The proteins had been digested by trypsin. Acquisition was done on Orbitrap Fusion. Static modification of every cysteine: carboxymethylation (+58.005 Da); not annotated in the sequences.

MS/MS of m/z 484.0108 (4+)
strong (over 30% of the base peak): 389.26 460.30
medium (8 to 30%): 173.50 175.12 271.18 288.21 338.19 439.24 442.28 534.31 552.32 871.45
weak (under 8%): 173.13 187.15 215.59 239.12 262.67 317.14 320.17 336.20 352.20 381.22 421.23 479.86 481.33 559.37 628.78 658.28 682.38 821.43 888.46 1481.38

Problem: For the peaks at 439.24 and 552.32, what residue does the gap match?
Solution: Observed 113.08, residue mass 113.08, matched to leucine or isoleucine (L/I).

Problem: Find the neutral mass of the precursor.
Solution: It is 1932.014 Da, since (m/z − 1.00728) × 4 gives that value.

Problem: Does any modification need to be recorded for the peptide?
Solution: Negative.

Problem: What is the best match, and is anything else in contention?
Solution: SLHTLFGDKLCTVATLR
Reliability: almost certain, 99%
Alternative assignments: nothing close

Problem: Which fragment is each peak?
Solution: 173.13 a2, 175.12 y1, 239.12 internal-HT, 271.18 y2-NH3, 288.21 y2, 320.17 b3-H2O, 338.19 b3, 352.20 internal-LHT, 389.26 y3, 421.23 b4-H2O, 439.24 b4, 442.28 y4-H2O, 460.30 y4, 534.31 b5-H2O, 552.32 b5, 559.37 y5, 821.43 y7, 871.45 b16-NH3++

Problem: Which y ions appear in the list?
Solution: y1, y2, y3, y4, y5 and y7.